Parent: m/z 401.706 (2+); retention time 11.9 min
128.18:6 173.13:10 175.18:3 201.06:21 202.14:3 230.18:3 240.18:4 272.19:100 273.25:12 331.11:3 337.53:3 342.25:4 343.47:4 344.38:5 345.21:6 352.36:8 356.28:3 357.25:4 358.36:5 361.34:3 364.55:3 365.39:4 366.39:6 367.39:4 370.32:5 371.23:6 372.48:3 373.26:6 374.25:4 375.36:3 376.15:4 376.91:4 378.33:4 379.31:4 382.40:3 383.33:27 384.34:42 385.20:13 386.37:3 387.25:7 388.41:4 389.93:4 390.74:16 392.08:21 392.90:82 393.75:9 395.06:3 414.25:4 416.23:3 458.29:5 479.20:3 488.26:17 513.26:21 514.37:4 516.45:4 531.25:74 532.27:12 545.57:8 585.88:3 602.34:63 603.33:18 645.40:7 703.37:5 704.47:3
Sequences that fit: {"VTGSADPR": "99%"}
Monoisotopic mass: 801.3981 Da; Matched intensity: 60%; Backbone bonds with an ion: 6 of 7; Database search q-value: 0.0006; Observed mass: 801.397 Da
Peaks accounted for:
128.18 6 n/a
173.13 10 a2
175.18 3 y1
201.06 21 b2
202.14 3 n/a
230.18 3 a3
240.18 4 b3-H2O
272.19 100 y2
273.25 12 n/a
331.11 3 n/a
337.53 3 n/a
342.25 4 n/a
343.47 4 n/a
344.38 5 n/a
345.21 6 b4
352.36 8 y7 2+
356.28 3 n/a
357.25 4 n/a
358.36 5 n/a
361.34 3 n/a
364.55 3 n/a
365.39 4 n/a
366.39 6 n/a
367.39 4 n/a
370.32 5 n/a
371.23 6 n/a
372.48 3 n/a
373.26 6 n/a
374.25 4 n/a
375.36 3 n/a
376.15 4 n/a
376.91 4 n/a
378.33 4 n/a
379.31 4 n/a
382.40 3 n/a
383.33 27 n/a
384.34 42 n/a
385.20 13 n/a
386.37 3 n/a
387.25 7 y3
388.41 4 n/a
389.93 4 n/a
390.74 16 n/a
392.08 21 n/a
392.90 82 prec-H2O 2+
393.75 9 n/a
395.06 3 n/a
414.25 4 n/a
416.23 3 b5
458.29 5 y4
479.20 3 n/a
488.26 17 n/a
513.26 21 b6-H2O
514.37 4 b6-H2O 13C
516.45 4 n/a
531.25 74 b6
532.27 12 b6 13C
545.57 8 n/a
585.88 3 n/a
602.34 63 y6
603.33 18 y6 13C
645.40 7 n/a
703.37 5 y7
704.47 3 y7 13C

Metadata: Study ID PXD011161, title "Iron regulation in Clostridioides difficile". The sample under study is from Clostridioides difficile 050-P50-2011. Recorded for this sample: material: cells (cytoplasmic proteome); genotype: wild type; treatment: low iron; dose: 0.2 µM iron; time: exponential growth phase; medium: Clostridium difficile minimal medium (CDMM). Digestion enzyme: trypsin. The instrument in this experiment was LTQ Orbitrap Elite; ions were fragmented by CID. Fragment masses are of low resolution, good to about 0.5 m/z.